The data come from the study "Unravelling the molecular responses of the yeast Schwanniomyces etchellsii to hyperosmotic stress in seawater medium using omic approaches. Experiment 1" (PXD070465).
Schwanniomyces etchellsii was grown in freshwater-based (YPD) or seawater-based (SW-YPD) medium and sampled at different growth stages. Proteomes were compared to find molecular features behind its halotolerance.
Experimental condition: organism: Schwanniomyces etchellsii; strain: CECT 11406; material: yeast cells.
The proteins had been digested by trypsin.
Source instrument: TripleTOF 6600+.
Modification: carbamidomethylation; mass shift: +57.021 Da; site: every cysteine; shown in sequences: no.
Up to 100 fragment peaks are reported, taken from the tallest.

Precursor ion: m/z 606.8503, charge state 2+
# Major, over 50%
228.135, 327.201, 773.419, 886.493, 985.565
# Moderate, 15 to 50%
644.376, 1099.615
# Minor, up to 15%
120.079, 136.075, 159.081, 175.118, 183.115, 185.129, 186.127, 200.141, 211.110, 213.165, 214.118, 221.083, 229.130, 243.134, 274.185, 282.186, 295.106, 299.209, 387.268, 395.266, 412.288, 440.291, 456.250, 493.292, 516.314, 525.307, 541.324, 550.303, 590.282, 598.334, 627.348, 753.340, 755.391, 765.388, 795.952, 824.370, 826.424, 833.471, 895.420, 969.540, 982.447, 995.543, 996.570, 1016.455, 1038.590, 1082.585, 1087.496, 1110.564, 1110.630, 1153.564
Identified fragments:
175.118	y1
274.185	y2
387.268	y3
516.314	y4
644.376	y5
773.419	y6
886.493	y7
985.565	y8
493.292	y8(2+)
1099.615	y9
550.303	y9(2+)
228.135	b2
327.201	b3
440.291	b4
826.424	b7
1038.590	b9
627.348	y5-17
755.391	y6-18
1082.585	y9-17
211.110	b2-17
200.141	a2
299.209	a3
412.288	a4
598.334	precursor-17(2+)
214.118	internal NV
243.134	internal LE
Sequence: INVLEQELVR
Estimated confidence: confident
Formula: C53H93N15O17
Share of listed intensity explained: 79%
Backbone bonds with an ion: 9 of 9
Measured neutral mass: 1211.686 Da
Order not shown by the fragments: none
Further peaks fit a co-eluting peptide: KPTPTTETCAIAAVSAAYEQDAK, charge 4, m/z 606.55; its peaks: y5 590.282, y6 753.340, y8 895.420, y9 982.447